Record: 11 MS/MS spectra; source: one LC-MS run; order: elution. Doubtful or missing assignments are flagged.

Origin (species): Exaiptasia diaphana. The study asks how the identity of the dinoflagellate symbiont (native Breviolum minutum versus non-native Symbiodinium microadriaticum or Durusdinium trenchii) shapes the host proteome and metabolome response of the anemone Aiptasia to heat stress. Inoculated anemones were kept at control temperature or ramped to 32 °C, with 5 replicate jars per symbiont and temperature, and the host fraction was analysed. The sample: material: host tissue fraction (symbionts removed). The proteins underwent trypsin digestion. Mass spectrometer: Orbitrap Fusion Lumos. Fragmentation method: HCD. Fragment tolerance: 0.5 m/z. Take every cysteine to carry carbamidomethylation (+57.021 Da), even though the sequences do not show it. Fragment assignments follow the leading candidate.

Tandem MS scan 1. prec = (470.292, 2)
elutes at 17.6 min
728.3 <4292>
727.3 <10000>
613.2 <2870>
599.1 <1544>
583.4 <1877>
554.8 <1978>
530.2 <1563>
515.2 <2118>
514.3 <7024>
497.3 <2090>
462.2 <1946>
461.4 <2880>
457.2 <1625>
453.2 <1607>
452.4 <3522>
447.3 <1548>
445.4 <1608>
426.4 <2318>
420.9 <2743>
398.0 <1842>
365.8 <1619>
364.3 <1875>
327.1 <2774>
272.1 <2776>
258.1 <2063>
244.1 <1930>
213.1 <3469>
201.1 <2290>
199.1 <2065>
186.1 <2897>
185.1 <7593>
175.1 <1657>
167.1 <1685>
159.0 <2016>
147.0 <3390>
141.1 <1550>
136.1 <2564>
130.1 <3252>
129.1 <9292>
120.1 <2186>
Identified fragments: y1-H2O = 129.1, y1 = 147.0, a2 = 185.1, b2 = 213.1, y2 = 244.1, b3 = 327.1, y7++ = 364.3, y8++ = 420.9, y4 = 457.2, p-H2O++ = 461.4, y5 = 514.3, y5 iso1 = 515.2, y6 = 613.2, y7 = 727.3, y7 iso1 = 728.3
Candidate: VINVGGRPK
Assignment confidence: firm, 99%
Formula: C41H74N14O11
Monoisotopic mass: 938.5661 Da
Matched intensity: 55%
Backbone bonds with an ion: 7 of 8
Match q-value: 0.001
Neutral mass: 938.569 Da

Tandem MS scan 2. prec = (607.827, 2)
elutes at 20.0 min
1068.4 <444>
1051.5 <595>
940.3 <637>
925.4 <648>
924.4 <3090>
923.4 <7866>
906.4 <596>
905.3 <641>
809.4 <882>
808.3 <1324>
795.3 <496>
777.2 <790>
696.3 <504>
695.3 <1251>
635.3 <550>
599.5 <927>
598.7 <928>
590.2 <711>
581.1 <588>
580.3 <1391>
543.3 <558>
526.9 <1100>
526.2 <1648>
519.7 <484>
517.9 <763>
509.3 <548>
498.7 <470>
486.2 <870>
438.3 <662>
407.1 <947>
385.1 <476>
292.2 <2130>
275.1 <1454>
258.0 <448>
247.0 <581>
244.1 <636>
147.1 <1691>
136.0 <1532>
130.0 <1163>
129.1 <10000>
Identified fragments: y1-H2O or y2-H2O++ = 129.1, y1 = 147.1, y2-NH3 = 258.0, y2 = 275.1, b2 = 292.2, b3 = 407.1, y3 = 438.3, y4 = 509.3, y9++ = 526.2, y5 = 580.3, y5 iso1 = 581.1, p-H2O++ = 598.7, b5 = 635.3, y6 = 695.3, y6 iso1 = 696.3, b7 = 777.2, y7 = 808.3, y7 iso1 = 809.4, y8-H2O = 905.3, y8 = 923.4, y8 iso1 = 924.4, b8 = 940.3, b9 = 1068.4
Candidate: YKDLDAAYKK
Assignment confidence: firm, 99%
Formula: C56H87N13O17
Monoisotopic mass: 1213.6343 Da
Matched intensity: 76%
Backbone bonds with an ion: 9 of 9
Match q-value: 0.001
Neutral mass: 1213.639 Da

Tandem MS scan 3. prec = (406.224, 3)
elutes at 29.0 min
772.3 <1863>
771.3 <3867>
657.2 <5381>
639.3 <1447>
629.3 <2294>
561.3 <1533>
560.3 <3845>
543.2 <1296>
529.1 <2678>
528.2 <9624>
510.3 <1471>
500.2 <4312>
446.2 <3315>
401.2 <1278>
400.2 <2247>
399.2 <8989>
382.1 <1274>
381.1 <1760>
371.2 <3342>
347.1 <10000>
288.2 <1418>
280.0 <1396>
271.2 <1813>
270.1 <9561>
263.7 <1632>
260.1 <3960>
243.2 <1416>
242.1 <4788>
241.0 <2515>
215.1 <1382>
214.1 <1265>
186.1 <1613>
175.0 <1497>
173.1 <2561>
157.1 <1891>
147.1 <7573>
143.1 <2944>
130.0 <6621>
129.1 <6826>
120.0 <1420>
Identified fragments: a1 or y1-H2O = 129.1, y1 = 147.1, a2 or y2-H2O = 242.1, y2 = 260.1, b2 = 270.1, y3 = 347.1, a3 = 371.2, b3-H2O = 381.1, b3 = 399.2, b3 iso1 = 400.2, y4 = 446.2, b4-H2O = 510.3, b4 = 528.2, b4 iso1 = 529.1, y5-NH3 = 543.2, y5 = 560.3, y5 iso1 = 561.3, b5-H2O = 639.3, b5 = 657.2, b6 = 771.3, b6 iso1 = 772.3
Candidate: RLEEENVSLK
Assignment confidence: firm, 99%
Formula: C51H89N15O19
Monoisotopic mass: 1215.6459 Da
Matched intensity: 70%
Backbone bonds with an ion: 8 of 9
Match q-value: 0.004
Neutral mass: 1215.650 Da

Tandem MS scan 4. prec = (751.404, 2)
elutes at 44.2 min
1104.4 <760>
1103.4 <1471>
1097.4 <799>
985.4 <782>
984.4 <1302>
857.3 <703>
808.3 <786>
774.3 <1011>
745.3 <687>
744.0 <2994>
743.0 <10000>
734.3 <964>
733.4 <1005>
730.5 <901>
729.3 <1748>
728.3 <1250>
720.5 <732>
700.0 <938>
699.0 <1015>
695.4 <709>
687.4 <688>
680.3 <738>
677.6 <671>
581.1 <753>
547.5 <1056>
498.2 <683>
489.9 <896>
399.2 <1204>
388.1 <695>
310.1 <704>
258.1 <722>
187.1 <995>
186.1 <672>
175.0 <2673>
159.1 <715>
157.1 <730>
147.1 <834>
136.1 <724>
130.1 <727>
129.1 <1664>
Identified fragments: a1 = 129.1, y1-H2O = 157.1, y1 = 175.0, b3 = 399.2, b5-H2O = 581.1, b6 = 728.3, y6 = 774.3, b8 = 984.4, b8 iso1 = 985.4, b9 = 1097.4, y9 = 1103.4, y9 iso1 = 1104.4
Candidate: RIESLEQQITER
Assignment confidence: good, 90%
Formula: C62H108N20O23
Monoisotopic mass: 1500.7896 Da
Matched intensity: 29%
Backbone bonds with an ion: 5 of 11
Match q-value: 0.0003
Neutral mass: 1500.793 Da

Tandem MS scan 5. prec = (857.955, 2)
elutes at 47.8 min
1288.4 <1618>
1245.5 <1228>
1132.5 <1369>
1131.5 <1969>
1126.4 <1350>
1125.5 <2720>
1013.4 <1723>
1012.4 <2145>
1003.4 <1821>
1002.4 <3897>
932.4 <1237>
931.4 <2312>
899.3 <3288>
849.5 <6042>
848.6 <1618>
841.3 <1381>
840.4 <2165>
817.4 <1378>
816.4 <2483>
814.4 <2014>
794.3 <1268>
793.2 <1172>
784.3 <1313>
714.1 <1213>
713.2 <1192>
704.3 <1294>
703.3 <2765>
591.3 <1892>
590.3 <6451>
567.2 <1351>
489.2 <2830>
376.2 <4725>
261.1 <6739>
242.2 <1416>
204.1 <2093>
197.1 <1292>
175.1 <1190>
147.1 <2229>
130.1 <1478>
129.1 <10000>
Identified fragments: y1-H2O = 129.1, y1 = 147.1, y2 = 204.1, b2 = 242.2, y3 = 261.1, y4 = 376.2, y5 = 489.2, b5-NH3 = 567.2, y6 = 590.3, y6 iso1 = 591.3, y7 = 703.3, y7 iso1 = 704.3, b6 = 713.2, b7 = 784.3, y15++ = 794.3, y8 = 816.4, y8 iso1 = 817.4, b8 = 899.3, y9 = 931.4, y9 iso1 = 932.4, y10 = 1002.4, y10 iso1 = 1003.4, b9 = 1012.4, b9 iso1 = 1013.4, b10 = 1125.5, b10 iso1 = 1126.4, y11 = 1131.5, y11 iso1 = 1132.5, y12 = 1245.5
Candidate: KINNNEADLITLDGGK
Assignment confidence: firm, 99%
Formula: C72H123N21O27
Monoisotopic mass: 1713.8897 Da
Matched intensity: 78%
Backbone bonds with an ion: 14 of 15
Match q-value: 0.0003
Neutral mass: 1713.895 Da

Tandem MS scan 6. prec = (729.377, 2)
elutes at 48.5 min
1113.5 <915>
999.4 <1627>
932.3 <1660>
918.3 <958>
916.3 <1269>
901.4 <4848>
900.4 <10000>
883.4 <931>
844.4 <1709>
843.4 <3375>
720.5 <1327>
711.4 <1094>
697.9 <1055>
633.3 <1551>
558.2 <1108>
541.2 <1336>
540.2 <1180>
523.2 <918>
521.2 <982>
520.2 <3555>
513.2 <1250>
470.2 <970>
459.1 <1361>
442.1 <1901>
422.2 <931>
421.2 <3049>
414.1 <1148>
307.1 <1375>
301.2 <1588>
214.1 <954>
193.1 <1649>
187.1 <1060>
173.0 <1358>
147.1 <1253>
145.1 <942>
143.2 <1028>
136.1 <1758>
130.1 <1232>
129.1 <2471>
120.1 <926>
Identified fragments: y1-H2O = 129.1, a2 = 145.1, y1 = 147.1, b2 = 173.0, y2 = 307.1, y3 = 421.2, y3 iso1 = 422.2, b5-NH3 = 442.1, b5 = 459.1, y4 = 520.2, y4 iso1 = 521.2, b6-H2O = 540.2, b6-NH3 = 541.2, b6 = 558.2, y5 = 633.3, p-H2O++ = 720.5, y7 = 843.4, y7 iso1 = 844.4, y8-NH3 = 883.4, y8 = 900.4, y8 iso1 = 901.4, y9 = 999.4, y10 = 1113.5
Candidate: ATGDNVGPLIVNCK
Assignment confidence: firm, 99%
Formula: C61H104N18O21S
Monoisotopic mass: 1456.7344 Da
Matched intensity: 71%
Backbone bonds with an ion: 10 of 13
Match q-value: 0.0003
Neutral mass: 1456.739 Da

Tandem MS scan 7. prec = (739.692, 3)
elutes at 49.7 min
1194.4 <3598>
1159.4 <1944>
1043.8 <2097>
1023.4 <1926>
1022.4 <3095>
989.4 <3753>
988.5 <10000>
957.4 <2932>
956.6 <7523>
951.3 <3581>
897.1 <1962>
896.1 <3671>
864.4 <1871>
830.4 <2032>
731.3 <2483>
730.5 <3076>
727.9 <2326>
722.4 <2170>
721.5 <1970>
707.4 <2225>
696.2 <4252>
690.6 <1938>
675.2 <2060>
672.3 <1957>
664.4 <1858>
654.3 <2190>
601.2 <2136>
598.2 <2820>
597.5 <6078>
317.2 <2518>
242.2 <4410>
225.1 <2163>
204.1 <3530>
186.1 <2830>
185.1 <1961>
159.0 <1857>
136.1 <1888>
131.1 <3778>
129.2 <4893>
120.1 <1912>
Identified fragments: Imm-F = 120.1, y1-H2O = 129.2, y3++ = 159.0, y2-H2O = 186.1, y2 = 204.1, b2-NH3 = 225.1, b2 = 242.2, y3 = 317.2, b10++ = 598.2, y15++ = 896.1, y8 = 951.3, y17++ = 988.5, y9 = 1022.4, y9 iso1 = 1023.4, y10 = 1159.4
Candidate: IQGQNQEM[+15.9949]LHAACQQFLGK
Assignment confidence: good, 90%
Formula: C93H149N29O30S2
Monoisotopic mass: 2216.0467 Da
Matched intensity: 42%
Backbone bonds with an ion: 7 of 18
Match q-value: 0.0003
Neutral mass: 2216.054 Da

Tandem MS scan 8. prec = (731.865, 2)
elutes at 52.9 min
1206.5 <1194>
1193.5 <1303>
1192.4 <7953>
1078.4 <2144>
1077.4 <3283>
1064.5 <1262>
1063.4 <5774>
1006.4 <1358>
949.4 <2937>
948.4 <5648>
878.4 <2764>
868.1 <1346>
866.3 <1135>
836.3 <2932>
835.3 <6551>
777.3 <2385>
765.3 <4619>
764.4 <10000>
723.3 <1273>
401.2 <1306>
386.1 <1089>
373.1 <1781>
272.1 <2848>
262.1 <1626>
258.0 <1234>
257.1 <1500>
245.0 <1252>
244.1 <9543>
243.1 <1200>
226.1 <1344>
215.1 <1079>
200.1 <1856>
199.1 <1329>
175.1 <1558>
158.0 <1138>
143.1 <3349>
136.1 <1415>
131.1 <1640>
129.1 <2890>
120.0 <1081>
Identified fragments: Imm-Y = 136.1, b2 = 143.1, y1-NH3 = 158.0, y1 = 175.1, y2-H2O = 244.1, b3 = 257.1, y2 = 262.1, y3-H2O = 373.1, b4 = 386.1, y6 = 764.4, y6 iso1 = 765.3, y7 = 835.3, y7 iso1 = 836.3, y8 = 948.4, y8 iso1 = 949.4, y9 = 1077.4, y9 iso1 = 1078.4, y10 = 1206.5
Candidate: AANEELAPLYESR
Assignment confidence: firm, 99%
Formula: C63H99N17O23
Monoisotopic mass: 1461.7100 Da
Matched intensity: 58%
Backbone bonds with an ion: 8 of 12
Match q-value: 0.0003
Neutral mass: 1461.715 Da

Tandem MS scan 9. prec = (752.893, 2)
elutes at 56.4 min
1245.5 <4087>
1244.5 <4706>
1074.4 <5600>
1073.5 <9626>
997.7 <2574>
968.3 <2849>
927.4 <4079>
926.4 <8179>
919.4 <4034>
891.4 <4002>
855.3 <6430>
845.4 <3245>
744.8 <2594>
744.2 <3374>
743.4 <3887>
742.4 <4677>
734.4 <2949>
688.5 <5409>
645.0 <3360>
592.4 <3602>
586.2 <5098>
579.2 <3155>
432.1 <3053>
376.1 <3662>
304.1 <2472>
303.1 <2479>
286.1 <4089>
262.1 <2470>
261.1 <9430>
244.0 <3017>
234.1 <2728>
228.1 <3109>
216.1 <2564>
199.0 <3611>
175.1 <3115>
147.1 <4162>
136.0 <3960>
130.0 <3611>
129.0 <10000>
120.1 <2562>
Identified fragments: Imm-F = 120.1, y1-H2O = 129.0, y1 = 147.1, b2-H2O = 199.0, y3 = 261.1, b3-H2O = 286.1, b3 = 304.1, y4 = 376.1, b4 = 432.1, b5 = 579.2, y6 = 586.2, y12++ = 645.0, y13++ = 688.5, y7 = 742.4, p-NH3++ = 744.8, y8 = 855.3, b8 = 919.4, y9 = 926.4, y9 iso1 = 927.4, y10 = 1073.5, y10 iso1 = 1074.4, b11 = 1244.5, b11 iso1 = 1245.5
Candidate: [+42.0106]-SSSQFALRPIDGGK
Assignment confidence: firm, 99%
Formula: C65H105N19O22
Monoisotopic mass: 1503.7682 Da
Matched intensity: 68%
Backbone bonds with an ion: 11 of 13
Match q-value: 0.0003
Neutral mass: 1503.771 Da

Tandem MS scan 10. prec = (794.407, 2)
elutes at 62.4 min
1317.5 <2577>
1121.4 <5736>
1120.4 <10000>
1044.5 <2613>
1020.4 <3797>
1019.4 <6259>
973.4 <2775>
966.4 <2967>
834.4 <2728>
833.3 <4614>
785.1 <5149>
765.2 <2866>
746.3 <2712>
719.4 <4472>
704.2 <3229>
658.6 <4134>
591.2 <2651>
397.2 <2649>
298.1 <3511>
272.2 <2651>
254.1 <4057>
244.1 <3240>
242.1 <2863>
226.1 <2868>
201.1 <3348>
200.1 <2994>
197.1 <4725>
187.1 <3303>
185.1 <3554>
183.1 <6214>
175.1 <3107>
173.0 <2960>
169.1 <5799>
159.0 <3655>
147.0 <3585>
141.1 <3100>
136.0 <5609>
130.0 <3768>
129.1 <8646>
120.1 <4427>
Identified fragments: y1-H2O = 129.1, y1 = 147.0, Imm-W = 159.0, a2 = 173.0, b2-H2O = 183.1, b2 = 201.1, a3 = 244.1, b3-H2O = 254.1, b3 = 272.2, y5 = 591.2, y11++ = 658.6, y6 = 704.2, p-H2O++ = 785.1, y7 = 833.3, y7 iso1 = 834.4, y8 = 1019.4, y8 iso1 = 1020.4, y9 = 1120.4, y9 iso1 = 1121.4
Candidate: ISAPVTWELQDSNK
Assignment confidence: firm, 99%
Formula: C70H110N18O24
Monoisotopic mass: 1586.7940 Da
Matched intensity: 54%
Backbone bonds with an ion: 8 of 13
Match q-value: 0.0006
Neutral mass: 1586.799 Da

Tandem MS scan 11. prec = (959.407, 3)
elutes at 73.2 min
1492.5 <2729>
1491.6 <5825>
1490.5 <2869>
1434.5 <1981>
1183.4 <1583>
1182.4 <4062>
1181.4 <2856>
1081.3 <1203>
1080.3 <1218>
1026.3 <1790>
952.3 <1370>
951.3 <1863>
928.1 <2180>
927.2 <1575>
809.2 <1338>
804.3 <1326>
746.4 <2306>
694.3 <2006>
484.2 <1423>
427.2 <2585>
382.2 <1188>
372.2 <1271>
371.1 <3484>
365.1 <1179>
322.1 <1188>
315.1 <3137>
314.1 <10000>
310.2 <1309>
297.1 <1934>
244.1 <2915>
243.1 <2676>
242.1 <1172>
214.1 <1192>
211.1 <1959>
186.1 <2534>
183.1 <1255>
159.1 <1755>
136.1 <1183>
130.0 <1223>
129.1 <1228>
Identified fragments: Imm-Y = 136.1, Imm-W = 159.1, b2-H2O = 183.1, y2 = 322.1, y6 = 694.3, y7 = 809.2, y8-H2O = 951.3, y8-H2O iso1 = 952.3, y9 = 1026.3
Candidate: LSQQNLIDCSWGYGNNGCDGGEEFR
Assignment confidence: tentative, 60%
Neutral mass: 2875.199 Da